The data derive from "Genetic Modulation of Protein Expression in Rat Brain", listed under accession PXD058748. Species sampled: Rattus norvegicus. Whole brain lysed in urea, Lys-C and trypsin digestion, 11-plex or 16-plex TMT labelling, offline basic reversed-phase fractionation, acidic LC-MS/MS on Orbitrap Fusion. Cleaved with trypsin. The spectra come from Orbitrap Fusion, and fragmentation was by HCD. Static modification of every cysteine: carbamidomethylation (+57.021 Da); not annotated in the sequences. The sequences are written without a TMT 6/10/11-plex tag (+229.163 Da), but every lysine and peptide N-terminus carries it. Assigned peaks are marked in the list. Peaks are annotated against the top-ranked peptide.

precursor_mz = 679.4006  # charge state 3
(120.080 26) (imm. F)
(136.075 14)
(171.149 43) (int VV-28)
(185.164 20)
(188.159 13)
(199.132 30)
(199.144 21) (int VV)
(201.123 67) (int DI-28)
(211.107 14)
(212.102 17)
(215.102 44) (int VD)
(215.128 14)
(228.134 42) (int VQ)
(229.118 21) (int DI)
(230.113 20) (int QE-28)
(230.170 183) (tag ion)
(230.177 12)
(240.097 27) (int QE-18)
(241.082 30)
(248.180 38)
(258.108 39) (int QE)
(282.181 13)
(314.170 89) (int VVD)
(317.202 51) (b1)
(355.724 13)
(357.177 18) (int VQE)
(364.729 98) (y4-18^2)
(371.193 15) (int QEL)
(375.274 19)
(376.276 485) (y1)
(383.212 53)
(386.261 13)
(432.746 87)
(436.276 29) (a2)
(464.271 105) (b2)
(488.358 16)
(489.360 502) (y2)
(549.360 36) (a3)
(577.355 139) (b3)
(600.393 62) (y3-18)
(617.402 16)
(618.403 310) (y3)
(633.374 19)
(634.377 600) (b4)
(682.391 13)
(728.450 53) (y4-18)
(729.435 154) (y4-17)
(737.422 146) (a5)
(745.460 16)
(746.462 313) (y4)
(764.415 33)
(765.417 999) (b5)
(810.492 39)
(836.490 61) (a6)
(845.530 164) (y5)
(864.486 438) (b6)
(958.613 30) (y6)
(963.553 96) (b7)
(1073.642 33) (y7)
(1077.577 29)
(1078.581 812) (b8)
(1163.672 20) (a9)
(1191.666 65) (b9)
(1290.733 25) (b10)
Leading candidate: SFLGMVVDIVQELK
Match confidence: confident, 99%
Modifications: only the fixed ones; Calculated mass: 2035.1793 Da; Precursor error: +0.3 ppm; Matched intensity: 92%; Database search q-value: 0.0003; Protein match: Pyridoxal kinase (Pdxk, O35331); Species: Rattus norvegicus; Observed mass: 2035.180 Da; Residues the ladder does not order: none